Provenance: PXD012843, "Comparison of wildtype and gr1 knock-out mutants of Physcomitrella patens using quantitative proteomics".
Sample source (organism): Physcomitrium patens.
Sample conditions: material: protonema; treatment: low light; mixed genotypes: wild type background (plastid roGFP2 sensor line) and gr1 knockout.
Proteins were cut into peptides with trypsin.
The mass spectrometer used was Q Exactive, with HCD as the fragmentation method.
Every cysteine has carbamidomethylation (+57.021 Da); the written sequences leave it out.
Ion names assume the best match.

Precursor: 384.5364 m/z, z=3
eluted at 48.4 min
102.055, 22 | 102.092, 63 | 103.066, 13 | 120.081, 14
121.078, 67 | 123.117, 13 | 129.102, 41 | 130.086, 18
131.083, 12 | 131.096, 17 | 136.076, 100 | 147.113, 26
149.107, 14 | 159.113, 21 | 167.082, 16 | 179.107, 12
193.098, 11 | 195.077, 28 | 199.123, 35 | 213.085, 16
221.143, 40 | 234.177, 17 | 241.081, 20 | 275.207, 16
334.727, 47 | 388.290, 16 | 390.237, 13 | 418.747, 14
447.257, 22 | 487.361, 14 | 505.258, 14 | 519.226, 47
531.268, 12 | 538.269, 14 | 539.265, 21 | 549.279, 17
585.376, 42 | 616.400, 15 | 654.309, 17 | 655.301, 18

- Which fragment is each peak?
  a1 (102.055) | y1-H2O (129.102) | y1-NH3 (130.086) | immonium Y (136.076) | y1 (147.113) | b2-H2O (241.081) | y2 (275.207) | y3 (388.290) | y6^2 (390.237) | y7^2 (418.747) | y8^2 (447.257) | y4 (487.361) | y5 (616.400)

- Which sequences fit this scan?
  EEGGYEVIKK
ID confidence: high

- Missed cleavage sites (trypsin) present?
  The chain stayed uncut after K9, which makes 1.